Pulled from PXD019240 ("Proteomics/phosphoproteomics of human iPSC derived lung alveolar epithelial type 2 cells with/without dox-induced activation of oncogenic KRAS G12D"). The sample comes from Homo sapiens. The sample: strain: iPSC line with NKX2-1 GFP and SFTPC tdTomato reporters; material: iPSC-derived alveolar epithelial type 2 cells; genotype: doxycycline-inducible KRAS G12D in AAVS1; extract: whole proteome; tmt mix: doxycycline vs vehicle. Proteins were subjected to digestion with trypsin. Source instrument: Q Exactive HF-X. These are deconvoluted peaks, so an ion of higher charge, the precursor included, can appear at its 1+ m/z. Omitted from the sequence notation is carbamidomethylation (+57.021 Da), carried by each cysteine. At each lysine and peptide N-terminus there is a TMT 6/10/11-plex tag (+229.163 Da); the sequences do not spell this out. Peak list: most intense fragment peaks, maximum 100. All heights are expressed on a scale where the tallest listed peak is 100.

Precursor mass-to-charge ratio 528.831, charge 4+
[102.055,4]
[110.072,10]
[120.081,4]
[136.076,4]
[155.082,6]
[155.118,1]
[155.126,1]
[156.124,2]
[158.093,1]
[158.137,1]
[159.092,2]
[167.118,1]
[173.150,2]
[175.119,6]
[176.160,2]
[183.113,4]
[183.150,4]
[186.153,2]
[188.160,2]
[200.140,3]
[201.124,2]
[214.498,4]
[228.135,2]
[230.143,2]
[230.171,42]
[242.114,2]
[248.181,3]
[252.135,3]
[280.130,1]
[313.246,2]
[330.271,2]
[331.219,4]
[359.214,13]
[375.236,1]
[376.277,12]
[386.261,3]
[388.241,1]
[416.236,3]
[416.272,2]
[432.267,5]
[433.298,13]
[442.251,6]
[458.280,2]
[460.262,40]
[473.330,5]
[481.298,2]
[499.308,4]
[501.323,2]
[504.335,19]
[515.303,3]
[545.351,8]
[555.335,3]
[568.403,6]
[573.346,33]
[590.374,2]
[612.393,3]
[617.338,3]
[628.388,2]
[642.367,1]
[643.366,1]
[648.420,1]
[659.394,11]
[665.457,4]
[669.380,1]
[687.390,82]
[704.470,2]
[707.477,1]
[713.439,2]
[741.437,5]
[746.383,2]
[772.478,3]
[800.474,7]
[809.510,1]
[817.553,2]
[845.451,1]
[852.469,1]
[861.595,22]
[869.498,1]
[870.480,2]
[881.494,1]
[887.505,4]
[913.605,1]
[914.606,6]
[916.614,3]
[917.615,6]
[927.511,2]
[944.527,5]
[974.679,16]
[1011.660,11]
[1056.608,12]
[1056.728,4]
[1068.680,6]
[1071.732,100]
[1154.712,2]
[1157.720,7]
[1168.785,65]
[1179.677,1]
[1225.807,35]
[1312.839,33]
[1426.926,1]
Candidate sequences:
1. ETLNISGPPLKAGK [99%]
Mods: only the fixed ones; Molecular formula: C87[13C]12H169N20[15N]3O26; Theoretical neutral mass: 2111.2923 Da; Share of listed intensity explained: 78%; Order not fixed by the main ion series: none
Labelled peaks:
ion	m/z
immonium E	102.055
internal-GP	155.082
internal-IS-H2O	183.113
internal-LN-CO	200.140
internal-IS	201.124
internal-LN	228.135
cleaved tag	230.171
internal-SGP	242.114
internal-GPP	252.135
a1	331.219
b1	359.214
y1	376.277
y2-NH3	416.272
a2	432.267
y2	433.298
b2-H2O	442.251
b2	460.262
y3	504.335
a3	545.351
b3-H2O	555.335
internal-PLK	568.403
b3	573.346
a4	659.394
internal-PPLK	665.457
b4-H2O	669.380
b4	687.390
a5	772.478
b5	800.474
y4	861.595
b6-H2O	869.498
b6-NH3	870.480
b6	887.505
b7	944.527
y5	974.679
y6	1071.732
y7	1168.785
y8	1225.807
y9	1312.839